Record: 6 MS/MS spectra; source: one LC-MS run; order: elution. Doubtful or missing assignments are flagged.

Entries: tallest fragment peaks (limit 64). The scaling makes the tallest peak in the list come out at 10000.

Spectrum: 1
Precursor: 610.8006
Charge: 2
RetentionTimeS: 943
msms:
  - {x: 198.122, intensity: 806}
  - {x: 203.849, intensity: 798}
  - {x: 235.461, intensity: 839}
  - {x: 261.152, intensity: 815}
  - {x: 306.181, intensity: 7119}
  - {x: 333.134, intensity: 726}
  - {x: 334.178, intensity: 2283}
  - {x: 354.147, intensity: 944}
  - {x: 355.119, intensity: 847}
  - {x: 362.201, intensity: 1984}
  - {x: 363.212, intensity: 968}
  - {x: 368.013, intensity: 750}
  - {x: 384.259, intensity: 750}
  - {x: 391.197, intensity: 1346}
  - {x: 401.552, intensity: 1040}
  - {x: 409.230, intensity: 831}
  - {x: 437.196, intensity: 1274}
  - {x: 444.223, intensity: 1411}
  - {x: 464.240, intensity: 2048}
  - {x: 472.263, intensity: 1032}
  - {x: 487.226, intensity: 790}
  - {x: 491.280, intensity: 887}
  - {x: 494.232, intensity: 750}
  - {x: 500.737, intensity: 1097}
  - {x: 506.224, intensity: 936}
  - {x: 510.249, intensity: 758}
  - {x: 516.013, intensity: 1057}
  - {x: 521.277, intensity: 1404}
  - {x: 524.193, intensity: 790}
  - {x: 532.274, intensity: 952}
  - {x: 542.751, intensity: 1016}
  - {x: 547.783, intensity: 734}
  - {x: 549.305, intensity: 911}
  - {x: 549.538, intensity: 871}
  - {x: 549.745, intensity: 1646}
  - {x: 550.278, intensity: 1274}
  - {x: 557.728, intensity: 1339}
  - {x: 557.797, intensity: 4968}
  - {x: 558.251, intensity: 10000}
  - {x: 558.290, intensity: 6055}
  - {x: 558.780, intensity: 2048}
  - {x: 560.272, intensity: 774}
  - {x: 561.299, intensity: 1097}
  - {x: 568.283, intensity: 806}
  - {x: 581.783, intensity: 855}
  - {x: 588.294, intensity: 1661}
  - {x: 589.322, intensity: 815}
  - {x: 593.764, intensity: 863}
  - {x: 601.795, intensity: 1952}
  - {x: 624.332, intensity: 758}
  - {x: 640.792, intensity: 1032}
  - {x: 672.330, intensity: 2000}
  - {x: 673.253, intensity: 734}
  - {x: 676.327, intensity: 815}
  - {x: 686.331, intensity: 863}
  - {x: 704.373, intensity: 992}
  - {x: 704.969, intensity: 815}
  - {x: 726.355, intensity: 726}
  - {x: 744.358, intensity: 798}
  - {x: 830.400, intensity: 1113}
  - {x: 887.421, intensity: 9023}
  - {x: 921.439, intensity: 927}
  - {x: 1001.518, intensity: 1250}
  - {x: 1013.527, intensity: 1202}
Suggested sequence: (cam)-YIGTGHADTTK
Certainty: about even, 50%
Neutral mass: 1219.587 Da
Fragment assignments: a2 306.181 | b2 334.178 | a3 363.212 | b3 391.197 | y9++ 444.223 | y4 464.240 | b9++ 487.226 | prec-H2O++ 601.795 | y6 672.330 | b6 686.331 | y8 830.400 | y9 887.421

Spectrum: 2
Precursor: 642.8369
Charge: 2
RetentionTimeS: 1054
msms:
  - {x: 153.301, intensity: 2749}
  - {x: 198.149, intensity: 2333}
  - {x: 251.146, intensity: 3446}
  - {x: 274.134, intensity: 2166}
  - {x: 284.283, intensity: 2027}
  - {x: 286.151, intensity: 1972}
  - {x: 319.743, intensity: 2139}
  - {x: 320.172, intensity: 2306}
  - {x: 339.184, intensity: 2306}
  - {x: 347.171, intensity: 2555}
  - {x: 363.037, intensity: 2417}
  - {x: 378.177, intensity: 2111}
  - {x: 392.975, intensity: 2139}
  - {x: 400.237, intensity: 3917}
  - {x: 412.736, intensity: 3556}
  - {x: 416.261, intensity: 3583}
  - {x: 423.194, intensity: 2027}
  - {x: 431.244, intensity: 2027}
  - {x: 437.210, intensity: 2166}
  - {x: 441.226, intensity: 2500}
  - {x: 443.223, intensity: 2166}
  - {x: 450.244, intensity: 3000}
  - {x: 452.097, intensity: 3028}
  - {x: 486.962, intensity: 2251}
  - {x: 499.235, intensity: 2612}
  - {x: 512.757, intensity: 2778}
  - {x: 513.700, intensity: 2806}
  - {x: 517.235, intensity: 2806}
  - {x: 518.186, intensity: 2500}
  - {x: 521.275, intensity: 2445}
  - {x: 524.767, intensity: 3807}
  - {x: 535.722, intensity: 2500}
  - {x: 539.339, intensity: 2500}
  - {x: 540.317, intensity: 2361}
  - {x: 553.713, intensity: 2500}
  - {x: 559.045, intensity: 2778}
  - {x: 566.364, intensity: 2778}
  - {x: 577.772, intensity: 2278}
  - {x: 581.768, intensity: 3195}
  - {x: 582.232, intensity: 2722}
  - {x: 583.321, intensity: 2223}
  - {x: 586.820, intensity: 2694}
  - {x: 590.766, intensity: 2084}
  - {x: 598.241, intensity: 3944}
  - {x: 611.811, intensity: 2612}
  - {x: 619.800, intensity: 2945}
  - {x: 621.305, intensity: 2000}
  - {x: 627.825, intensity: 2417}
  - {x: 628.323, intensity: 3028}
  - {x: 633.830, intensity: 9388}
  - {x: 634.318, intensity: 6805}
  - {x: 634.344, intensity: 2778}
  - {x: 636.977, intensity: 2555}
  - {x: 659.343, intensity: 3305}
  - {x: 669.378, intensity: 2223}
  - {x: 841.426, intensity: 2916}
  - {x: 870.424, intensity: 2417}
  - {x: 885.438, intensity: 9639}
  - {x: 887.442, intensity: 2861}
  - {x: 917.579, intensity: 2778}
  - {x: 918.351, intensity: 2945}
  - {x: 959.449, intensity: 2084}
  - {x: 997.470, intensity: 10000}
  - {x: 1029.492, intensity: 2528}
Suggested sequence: (cam)-VSRPENEQLR
Certainty: less likely, 30%
Neutral mass: 1283.659 Da
Fragment assignments: b3 400.237 | y3 416.261 | y7++ 443.223 | b8++ 499.235 | y8-NH3++ 512.757 | y8++ 521.275 | PENEQ internal 598.241 | prec-H2O++ 633.830 | prec-NH3++ 634.318 | y5 659.343 | y7 885.438 | b8 997.470

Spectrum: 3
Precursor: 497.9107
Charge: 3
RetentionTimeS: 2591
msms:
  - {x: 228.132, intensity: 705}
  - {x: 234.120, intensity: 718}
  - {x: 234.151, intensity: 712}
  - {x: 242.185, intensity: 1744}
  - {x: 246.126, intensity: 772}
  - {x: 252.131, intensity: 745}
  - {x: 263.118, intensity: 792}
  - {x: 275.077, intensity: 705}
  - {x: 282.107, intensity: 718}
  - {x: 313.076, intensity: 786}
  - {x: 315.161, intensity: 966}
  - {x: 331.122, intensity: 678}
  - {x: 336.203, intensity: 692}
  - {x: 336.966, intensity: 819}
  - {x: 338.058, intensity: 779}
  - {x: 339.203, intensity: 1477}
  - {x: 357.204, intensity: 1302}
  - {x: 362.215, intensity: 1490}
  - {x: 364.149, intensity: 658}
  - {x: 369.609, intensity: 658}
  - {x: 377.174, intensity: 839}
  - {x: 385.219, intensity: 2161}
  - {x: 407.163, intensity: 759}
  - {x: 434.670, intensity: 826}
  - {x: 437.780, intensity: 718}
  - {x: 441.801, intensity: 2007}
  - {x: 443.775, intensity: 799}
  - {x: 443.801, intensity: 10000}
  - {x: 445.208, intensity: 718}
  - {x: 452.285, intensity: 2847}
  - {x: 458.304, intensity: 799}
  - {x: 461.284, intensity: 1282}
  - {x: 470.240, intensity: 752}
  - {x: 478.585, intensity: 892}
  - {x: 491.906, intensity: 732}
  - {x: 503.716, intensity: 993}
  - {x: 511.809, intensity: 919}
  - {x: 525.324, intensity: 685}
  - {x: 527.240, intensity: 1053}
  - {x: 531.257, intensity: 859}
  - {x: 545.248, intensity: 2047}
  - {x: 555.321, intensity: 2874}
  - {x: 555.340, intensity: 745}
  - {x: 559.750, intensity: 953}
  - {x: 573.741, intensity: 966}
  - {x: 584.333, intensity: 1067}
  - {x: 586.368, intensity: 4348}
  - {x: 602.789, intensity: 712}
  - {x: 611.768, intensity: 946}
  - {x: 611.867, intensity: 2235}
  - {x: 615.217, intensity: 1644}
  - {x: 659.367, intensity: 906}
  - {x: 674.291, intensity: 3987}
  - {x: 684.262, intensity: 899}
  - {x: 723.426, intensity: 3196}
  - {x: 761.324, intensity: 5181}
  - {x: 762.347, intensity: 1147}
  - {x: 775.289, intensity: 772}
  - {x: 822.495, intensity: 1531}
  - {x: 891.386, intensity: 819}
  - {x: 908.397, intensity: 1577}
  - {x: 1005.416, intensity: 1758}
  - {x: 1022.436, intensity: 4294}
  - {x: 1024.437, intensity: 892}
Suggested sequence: (cam)-VLSLNFSEC(cam)HTK
Certainty: more likely than not, 75%
Neutral mass: 1490.710 Da
Fragment assignments: a2 242.185 | b3-H2O 339.203 | FSE internal 364.149 | y3 385.219 | b4-H2O 452.285 | prec-H2O+++ 491.906 | y4-H2O 527.240 | y4 545.248 | y9-NH3++ 559.750 | b5 584.333 | y5 674.291 | y6 761.324 | y7 908.397 | y8-NH3 1005.416 | y8 1022.436

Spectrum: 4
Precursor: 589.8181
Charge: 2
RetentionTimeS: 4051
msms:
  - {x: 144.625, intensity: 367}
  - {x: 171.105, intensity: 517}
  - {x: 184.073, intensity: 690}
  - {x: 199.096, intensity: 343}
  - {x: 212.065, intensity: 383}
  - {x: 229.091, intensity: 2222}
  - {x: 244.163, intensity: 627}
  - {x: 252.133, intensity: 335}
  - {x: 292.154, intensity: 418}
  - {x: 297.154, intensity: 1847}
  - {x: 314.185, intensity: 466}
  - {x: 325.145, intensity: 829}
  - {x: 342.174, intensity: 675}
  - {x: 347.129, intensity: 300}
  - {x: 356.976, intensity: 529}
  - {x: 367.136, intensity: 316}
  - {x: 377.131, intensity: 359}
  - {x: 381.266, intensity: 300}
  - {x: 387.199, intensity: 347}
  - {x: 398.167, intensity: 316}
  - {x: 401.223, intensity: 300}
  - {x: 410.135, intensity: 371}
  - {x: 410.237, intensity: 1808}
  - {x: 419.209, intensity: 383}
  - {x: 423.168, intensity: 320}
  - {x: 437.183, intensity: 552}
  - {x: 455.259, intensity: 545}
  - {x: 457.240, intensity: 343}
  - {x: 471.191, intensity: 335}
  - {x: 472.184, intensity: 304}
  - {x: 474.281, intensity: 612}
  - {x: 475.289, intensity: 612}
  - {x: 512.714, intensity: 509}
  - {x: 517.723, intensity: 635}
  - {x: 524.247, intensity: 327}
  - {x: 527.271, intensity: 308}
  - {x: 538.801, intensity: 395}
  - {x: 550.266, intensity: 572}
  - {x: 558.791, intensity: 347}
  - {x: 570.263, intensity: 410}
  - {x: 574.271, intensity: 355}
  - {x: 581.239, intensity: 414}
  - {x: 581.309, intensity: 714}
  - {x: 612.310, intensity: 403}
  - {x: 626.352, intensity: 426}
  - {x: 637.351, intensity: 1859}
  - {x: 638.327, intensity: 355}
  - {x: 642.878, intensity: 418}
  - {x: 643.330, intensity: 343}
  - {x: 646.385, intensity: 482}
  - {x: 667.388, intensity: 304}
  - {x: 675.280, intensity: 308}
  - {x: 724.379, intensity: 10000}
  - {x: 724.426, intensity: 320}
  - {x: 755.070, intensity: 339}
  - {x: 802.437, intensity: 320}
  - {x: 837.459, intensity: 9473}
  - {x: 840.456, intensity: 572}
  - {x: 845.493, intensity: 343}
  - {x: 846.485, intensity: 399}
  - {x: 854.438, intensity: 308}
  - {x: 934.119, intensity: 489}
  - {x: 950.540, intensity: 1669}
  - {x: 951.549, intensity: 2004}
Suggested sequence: (cam)-GNILSYWIR
Certainty: more likely than not, 65%
Neutral mass: 1177.622 Da
Fragment assignments: b2-NH3 212.065 | b2 229.091 | a3 314.185 | b3-NH3 325.145 | b3 342.174 | y6-H2O++ 410.237 | SYW internal 437.183 | b4 455.259 | y3 474.281 | LSYW internal 550.266 | prec-NH3++ 581.309 | y4 637.351 | y5 724.379 | y6 837.459 | y7 950.540 | y7 isotope 951.549

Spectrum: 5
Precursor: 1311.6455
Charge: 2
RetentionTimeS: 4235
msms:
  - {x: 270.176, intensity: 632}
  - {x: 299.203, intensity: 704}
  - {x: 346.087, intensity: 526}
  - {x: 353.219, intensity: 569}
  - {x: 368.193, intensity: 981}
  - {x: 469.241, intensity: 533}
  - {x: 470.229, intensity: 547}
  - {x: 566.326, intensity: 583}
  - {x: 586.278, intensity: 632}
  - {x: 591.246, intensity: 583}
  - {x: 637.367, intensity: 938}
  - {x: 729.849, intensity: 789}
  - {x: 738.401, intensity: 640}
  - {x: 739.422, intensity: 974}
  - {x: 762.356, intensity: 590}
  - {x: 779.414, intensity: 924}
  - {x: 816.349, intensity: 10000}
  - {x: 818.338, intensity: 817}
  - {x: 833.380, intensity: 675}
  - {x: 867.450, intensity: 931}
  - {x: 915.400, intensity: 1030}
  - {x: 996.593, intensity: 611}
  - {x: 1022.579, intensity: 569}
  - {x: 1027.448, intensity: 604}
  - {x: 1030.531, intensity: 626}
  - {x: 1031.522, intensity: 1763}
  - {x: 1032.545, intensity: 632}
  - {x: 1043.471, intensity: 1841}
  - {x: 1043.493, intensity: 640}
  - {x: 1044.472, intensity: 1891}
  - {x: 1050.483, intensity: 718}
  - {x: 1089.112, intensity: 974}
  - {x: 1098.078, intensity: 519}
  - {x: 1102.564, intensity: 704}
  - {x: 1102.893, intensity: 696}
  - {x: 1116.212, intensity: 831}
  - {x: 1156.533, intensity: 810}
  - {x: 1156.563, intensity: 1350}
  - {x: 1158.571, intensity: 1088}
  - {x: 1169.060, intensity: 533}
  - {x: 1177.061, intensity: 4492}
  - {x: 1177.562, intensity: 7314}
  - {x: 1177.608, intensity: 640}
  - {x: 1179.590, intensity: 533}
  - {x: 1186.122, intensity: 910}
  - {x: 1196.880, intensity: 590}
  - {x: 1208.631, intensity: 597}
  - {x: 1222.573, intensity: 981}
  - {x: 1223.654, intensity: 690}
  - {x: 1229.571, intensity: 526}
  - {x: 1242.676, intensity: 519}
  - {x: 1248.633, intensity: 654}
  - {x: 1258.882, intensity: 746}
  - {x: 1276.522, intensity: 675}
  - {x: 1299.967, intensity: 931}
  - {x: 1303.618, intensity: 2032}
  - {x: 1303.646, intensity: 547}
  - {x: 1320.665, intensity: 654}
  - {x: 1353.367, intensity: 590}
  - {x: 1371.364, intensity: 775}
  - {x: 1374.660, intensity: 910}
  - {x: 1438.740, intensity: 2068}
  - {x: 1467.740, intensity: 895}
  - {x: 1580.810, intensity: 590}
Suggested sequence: (cam)-VLPAQATEYAFAFIQVPQDDDAR
Certainty: more likely than not, 70%
Neutral mass: 2621.276 Da
Fragment assignments: DDD internal 346.087 | PAQA internal 368.193 | PAQAT internal 469.241 | b5 566.326 | y5 591.246 | b6 637.367 | b7 738.401 | y7 816.349 | b8 867.450 | y8 915.400 | b9 1030.531 | y9 1043.471 | y9 isotope 1044.472 | y10 1156.563 | y21++ 1177.061 | y21++ isotope 1177.562 | b11 1248.633 | y11 1303.618 | y12 1374.660

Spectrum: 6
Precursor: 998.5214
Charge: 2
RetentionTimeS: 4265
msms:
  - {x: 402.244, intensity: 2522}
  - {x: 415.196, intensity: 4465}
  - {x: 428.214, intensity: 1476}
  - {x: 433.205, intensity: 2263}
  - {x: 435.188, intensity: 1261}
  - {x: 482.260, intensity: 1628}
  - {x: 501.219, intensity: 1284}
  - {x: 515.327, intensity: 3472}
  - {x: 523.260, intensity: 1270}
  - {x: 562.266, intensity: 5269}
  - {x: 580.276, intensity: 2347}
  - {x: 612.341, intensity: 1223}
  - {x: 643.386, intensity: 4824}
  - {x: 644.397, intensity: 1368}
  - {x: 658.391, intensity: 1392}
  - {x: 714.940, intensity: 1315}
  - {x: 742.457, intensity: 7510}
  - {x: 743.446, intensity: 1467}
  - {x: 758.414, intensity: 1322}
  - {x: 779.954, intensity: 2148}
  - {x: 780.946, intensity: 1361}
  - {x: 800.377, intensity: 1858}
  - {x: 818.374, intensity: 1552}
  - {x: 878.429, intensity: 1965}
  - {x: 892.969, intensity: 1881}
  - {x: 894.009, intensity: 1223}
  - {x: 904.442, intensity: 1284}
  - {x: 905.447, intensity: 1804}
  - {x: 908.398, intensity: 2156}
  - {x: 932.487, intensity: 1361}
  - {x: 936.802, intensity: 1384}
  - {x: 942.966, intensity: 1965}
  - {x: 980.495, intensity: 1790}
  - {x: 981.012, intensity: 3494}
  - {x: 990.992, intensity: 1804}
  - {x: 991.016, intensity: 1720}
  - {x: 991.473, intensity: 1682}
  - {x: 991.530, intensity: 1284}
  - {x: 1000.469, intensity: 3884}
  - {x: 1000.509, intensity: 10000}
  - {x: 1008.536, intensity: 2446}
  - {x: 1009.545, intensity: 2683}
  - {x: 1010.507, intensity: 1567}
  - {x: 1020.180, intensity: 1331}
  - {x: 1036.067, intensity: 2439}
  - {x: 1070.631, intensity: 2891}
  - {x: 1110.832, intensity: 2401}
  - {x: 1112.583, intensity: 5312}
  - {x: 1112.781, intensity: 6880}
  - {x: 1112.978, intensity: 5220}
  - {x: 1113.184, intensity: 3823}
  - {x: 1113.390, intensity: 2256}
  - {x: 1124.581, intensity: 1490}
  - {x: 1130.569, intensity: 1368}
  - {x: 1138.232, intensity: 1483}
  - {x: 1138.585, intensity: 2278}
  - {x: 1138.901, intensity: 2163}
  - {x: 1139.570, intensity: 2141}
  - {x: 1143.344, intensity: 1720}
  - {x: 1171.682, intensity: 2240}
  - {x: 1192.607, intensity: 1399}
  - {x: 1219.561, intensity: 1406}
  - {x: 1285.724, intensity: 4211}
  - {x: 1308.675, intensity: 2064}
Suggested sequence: (cam)-EVFFMNTQSIVQLVQR
Certainty: more likely than not, 65%
Neutral mass: 1995.028 Da
Fragment assignments: y3 402.244 | b3-H2O 415.196 | b3 433.205 | y4 515.327 | b4-H2O 562.266 | b4 580.276 | y5 643.386 | y6 742.457 | b7-H2O 908.398 | y9 1070.631 | y10 1171.682 | y11 1285.724

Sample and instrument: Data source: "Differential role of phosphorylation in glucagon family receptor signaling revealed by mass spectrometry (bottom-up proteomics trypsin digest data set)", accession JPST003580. The sample was sourced from Homo sapiens. Sample conditions: strain: FreeStyle 293-F; material: cells; treatment: biotinylated GCGR agonist; dose: 1 µM; time: 10 min. Enzymatic digestion was performed using trypsin.